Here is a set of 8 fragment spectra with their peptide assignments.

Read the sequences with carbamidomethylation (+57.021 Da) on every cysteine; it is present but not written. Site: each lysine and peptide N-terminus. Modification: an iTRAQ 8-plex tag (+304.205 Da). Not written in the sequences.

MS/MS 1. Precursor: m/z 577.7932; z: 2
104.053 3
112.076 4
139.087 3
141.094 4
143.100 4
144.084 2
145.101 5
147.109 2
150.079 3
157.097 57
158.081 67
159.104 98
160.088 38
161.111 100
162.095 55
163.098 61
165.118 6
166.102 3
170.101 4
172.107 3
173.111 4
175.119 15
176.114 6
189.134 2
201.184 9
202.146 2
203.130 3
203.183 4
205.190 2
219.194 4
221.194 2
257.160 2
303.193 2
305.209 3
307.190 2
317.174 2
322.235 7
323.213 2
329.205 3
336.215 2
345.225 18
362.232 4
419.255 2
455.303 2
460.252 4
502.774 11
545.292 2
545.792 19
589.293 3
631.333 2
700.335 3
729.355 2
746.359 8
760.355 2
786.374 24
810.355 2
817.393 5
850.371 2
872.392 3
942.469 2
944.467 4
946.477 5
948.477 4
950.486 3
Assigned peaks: y1 +R 175.119 | y3 +AV 345.225 | y4 +D 460.252 | y5 +E 589.293 | b1 +G 362.232 | b2 +G 419.255 | b5 +M(ox)ED 810.355 | y2-NH3 257.160 | y7-CH4SO 729.355 | b4-CH4SO 631.333 | b5-CH4SO 746.359 | b6-CH4SO 817.393 | parent-CH4SO++ 545.792 | imm(M) 104.053
Suggested sequence: GGM(ox)EDAVR
Estimated probability: 0.90
Elemental formula: C39[13C]7H79N14[15N]O17S; Calculated mass: 1153.5704 Da; Cleavages seen: 6 of 7; From protein: Uncharacterized protein (PTTT1_LOCUS41634, A0A8J9X6T7)

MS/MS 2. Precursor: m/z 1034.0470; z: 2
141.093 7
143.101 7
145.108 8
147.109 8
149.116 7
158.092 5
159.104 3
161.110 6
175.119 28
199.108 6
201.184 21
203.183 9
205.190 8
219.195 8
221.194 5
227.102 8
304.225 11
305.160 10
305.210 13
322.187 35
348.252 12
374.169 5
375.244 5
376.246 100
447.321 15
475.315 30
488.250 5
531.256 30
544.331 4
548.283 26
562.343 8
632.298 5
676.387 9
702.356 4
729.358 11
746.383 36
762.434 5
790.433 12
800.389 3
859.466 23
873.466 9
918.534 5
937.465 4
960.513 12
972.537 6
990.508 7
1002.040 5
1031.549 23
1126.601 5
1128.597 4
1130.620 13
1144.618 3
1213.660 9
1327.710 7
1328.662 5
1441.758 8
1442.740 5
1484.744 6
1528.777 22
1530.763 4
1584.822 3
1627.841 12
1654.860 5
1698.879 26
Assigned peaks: y1 +R 175.119 | y2 +F 322.187 | y4 +PE 548.283 | y6 +PT 746.383 | y7 +L 859.466 | y8 +T 960.513 | y9 +A 1031.549 | y10 +V 1130.620 | b1 +A 376.246 | b2 +V 475.315 | b3 +S 562.343 | b4 +N 676.387 | b5 +N 790.433 | b6 +M(ox) 937.465 | y1-NH3 158.092 | y2-NH3 305.160 | y4-NH3 531.256 | y5-NH3 632.298 | y6-NH3 729.358 | y11-CH4SO 1213.660 | y14-CH4SO 1528.777 | y15-CH4SO 1627.841 | b3-H2O 544.331 | b6-CH4SO 873.466 | b7-CH4SO 972.537 | b9-CH4SO 1144.618 | a1 348.252 | a2 447.321 | a5 762.434 | parent-CH4SO++ 1002.040 | internal PT 199.108 | internal PE 227.102 | internal PEF 374.169 | cleaved tag 305.210
Suggested sequence: AVSNNM(ox)VATLPTPEFR
Estimated probability: 0.99
Elemental formula: C83[13C]7H147N24[15N]O28S; Calculated mass: 2066.0773 Da; Cleavages seen: 13 of 15

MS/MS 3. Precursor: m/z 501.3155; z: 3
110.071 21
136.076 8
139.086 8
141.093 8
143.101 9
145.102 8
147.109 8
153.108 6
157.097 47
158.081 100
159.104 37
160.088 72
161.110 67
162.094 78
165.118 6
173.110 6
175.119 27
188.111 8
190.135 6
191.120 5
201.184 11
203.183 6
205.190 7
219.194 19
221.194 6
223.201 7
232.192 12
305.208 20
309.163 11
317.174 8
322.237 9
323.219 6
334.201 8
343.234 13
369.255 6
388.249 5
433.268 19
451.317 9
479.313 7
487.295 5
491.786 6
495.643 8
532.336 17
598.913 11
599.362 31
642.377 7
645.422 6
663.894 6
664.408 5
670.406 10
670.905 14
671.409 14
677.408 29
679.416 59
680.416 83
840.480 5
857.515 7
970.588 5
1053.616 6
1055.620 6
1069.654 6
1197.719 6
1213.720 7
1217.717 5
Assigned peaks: y1 +R 175.119 | y4 +SYK 857.515 | y5 +I 970.588 | y6 +V 1069.654 | b1 +Q 433.268 | b2 +V 532.336 | b3 +I 645.422 | b6++ +SYK 664.408 | y4-NH3 840.480 | parent-NH3+++ 495.643 | imm(Y) 136.076 | cleaved tag 305.208
Suggested sequence: QVISYKR
Estimated probability: 0.90
Elemental formula: C54[13C]14H116N18[15N]2O17; Calculated mass: 1500.9238 Da; Cleavages seen: 4 of 6; From protein: Large ribosomal subunit protein eL14 domain-containing protein (PTTT1_LOCUS45614, A0A8J9SEM6)

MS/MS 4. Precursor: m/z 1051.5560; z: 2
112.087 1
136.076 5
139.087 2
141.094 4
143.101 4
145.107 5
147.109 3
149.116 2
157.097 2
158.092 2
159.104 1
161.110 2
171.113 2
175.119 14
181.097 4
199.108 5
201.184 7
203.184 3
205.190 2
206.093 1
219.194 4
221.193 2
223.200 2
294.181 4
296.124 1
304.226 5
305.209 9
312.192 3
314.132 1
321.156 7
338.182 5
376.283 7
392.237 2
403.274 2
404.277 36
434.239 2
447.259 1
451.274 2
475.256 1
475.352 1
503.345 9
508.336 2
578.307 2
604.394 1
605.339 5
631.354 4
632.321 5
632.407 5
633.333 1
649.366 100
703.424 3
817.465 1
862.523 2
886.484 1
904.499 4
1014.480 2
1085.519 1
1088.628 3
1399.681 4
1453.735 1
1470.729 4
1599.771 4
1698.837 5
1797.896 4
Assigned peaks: y1 +R 175.119 | y2 +Y 338.182 | y3 +I 451.274 | y5 +PT 649.366 | y8 +YSD 1014.480 | y9 +A 1085.519 | y13 1399.681 | y14 +A 1470.729 | y15 +E 1599.771 | y16 +V 1698.837 | b1 +V 404.277 | b2 +V 503.345 | b4 +EA 703.424 | b6 +GG 817.465 | b7 +S 904.499 | b9 +LA 1088.628 | b12 +YSD 1453.735 | y1-NH3 158.092 | y2-NH3 321.156 | y3-NH3 434.239 | y5-H2O 631.354 | b7-H2O 886.484 | a1 376.283 | a2 475.352 | a3 604.394 | internal PT-CO 171.113 | internal PT-H2O 181.097 | internal PT 199.108 | internal PTI-H2O 294.181 | internal DPT-H2O 296.124 | internal PTI 312.192 | internal DPT 314.132 | internal PTIY 475.256 | imm(R-NH3) 112.087 | imm(Y) 136.076 | cleaved tag 305.209
Suggested sequence: VVEAGGSLAYSDPTIYR
Estimated probability: 0.99
Elemental formula: C87[13C]7H148N23[15N]O30; Calculated mass: 2101.0998 Da; Cleavages seen: 12 of 16; From protein: SET domain-containing protein (PHATRDRAFT_42590, B7FNU8)

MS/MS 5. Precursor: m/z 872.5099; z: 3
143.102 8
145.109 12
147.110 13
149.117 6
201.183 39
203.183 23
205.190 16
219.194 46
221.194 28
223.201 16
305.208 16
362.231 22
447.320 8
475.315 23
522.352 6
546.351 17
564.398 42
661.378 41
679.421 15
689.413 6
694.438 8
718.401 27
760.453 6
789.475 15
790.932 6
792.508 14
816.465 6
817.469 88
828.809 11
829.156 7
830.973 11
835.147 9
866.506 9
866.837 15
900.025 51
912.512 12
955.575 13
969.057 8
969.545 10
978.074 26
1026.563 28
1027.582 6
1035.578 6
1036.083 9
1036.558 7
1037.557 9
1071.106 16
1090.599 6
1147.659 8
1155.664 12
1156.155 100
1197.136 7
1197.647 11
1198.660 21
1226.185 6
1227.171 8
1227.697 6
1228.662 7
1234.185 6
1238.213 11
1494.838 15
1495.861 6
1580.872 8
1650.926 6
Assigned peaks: y2 +KL 564.398 | y3 +D 679.421 | y4 +L 792.508 | y5 +Y 955.575 | y6++ +K 694.438 | y10++ 900.025 | y12++ +GV 978.074 | y13++ +D 1035.578 | y14++ +A 1071.106 | b1 +G 362.231 | b2 +L 475.315 | b3 +A 546.351 | b4 +D 661.378 | b5 +G 718.401 | b6 +V 817.469 | b10 1228.662 | b11++ +K 830.973 | b12++ +Y 912.512 | b13++ +L 969.057 | b14++ +D 1026.563 | y12-NH3++ 969.545 | b15-NH3++ 1234.185 | a2 447.320 | a6 789.475 | parent-H2O+++ 866.506 | parent-NH3+++ 866.837 | y13++ isotope 1036.083
Suggested sequence: GLADGVPEANKYLDKL
Estimated probability: 0.99
Elemental formula: C97[13C]21H195N28[15N]3O34; Calculated mass: 2614.5098 Da; Cleavages seen: 11 of 15; From protein: Tr-type G domain-containing protein (PTTT1_LOCUS10886, A0A8J9X1A3)

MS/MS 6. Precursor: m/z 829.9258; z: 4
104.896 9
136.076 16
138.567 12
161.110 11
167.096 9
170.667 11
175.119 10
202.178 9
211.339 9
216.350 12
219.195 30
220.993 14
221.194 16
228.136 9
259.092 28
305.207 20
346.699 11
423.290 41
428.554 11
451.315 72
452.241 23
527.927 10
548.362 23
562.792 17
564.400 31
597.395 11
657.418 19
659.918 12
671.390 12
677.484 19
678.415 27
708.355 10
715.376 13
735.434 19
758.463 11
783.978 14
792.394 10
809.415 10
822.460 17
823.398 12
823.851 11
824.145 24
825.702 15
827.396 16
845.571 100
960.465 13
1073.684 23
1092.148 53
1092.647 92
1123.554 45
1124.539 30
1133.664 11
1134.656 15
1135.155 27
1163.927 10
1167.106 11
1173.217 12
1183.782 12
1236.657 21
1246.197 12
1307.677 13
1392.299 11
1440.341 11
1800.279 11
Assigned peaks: y1 +K 451.315 | y2 +L 564.400 | y3 +L 677.484 | y5 +PA 845.571 | y5++ 423.290 | y7 +DL 1073.684 | b1 +M(ox) 452.241 | b3 +LL 678.415 | b4 +G 735.434 | b5 +S 822.460 | b8 +GED 1123.554 | b10 +LA 1307.677 | b5-CH4SO 758.463 | imm(Y) 136.076
Suggested sequence: M(ox)LLGSGEDLADGEEYDDIDLPALLK
Estimated probability: 0.99
Elemental formula: C131[13C]14H234N32[15N]2O51S; Calculated mass: 3315.6893 Da; Cleavages seen: 11 of 24; From protein: PDZ GRASP-type domain-containing protein (PTTT1_LOCUS17274, A0A8J9SJU5)

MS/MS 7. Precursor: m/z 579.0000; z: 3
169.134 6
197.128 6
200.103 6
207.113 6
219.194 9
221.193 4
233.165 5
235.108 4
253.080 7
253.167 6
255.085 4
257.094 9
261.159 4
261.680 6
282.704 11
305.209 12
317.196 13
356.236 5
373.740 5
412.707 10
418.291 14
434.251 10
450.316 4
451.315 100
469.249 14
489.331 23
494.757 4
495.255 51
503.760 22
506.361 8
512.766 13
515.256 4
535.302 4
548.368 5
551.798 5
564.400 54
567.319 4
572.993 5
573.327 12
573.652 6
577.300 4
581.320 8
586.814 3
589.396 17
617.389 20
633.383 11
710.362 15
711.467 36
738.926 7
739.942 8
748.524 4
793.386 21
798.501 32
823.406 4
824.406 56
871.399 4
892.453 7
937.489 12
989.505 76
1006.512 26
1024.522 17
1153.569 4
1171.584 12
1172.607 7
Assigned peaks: y1 +K 451.315 | y2 +L 564.400 | y2++ 282.704 | y3 +F 711.467 | y3++ 356.236 | y4 +S 798.501 | b1 +E 434.251 | b2 +F 581.320 | b3 +E 710.362 | b4 +N 824.406 | b5 +L 937.489 | b6 +S 1024.522 | b7 +F 1171.584 | b6-H2O 1006.512 | b7-H2O 1153.569 | parent-H2O+++ 572.993 | parent-NH3+++ 573.327 | internal SF-CO 207.113 | internal FL-CO 233.165 | internal SF 235.108 | internal FL 261.159 | cleaved tag 305.209
Suggested sequence: EFENLSFLK
Estimated probability: 0.99
Elemental formula: C67[13C]14H127N17[15N]2O22; Calculated mass: 1733.9813 Da; Cleavages seen: 8 of 8; From protein: Serine carboxypeptidase (PHATRDRAFT_1391, B7G5G7)

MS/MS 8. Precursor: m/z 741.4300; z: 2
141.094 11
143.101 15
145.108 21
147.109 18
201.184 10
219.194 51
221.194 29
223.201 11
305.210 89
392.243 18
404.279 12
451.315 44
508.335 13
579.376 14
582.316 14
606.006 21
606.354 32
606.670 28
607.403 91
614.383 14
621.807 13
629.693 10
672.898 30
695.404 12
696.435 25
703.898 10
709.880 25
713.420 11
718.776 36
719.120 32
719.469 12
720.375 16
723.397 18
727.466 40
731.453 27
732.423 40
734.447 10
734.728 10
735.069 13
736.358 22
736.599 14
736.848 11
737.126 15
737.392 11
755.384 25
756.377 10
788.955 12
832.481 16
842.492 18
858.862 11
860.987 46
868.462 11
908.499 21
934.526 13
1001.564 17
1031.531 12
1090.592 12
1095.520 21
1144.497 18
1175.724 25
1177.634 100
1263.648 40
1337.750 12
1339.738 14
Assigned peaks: y1 +K 451.315 | y2 +Y 614.383 | y3 +L 727.466 | y4 +D 842.492 | y6 +TF 1090.592 | b1 +S 392.243 | b4 +TFD 755.384 | b5 +L 868.462 | b6 +Y 1031.531 | parent-H2O++ 732.423 | cleaved tag 305.210
Suggested sequence: STFDLYK
Estimated probability: 0.99
Elemental formula: C55[13C]14H108N14[15N]2O19; Calculated mass: 1480.8387 Da; Cleavages seen: 5 of 6; From protein: NmrA-like domain-containing protein (ycf39, A0A6B9XSA1)

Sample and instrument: Organism(s): Phaeodactylum tricornutum. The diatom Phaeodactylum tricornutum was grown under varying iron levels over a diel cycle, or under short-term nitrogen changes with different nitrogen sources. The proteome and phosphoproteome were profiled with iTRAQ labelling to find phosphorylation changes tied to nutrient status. Digested with trypsin. The mass spectrometer was LTQ Orbitrap Velos.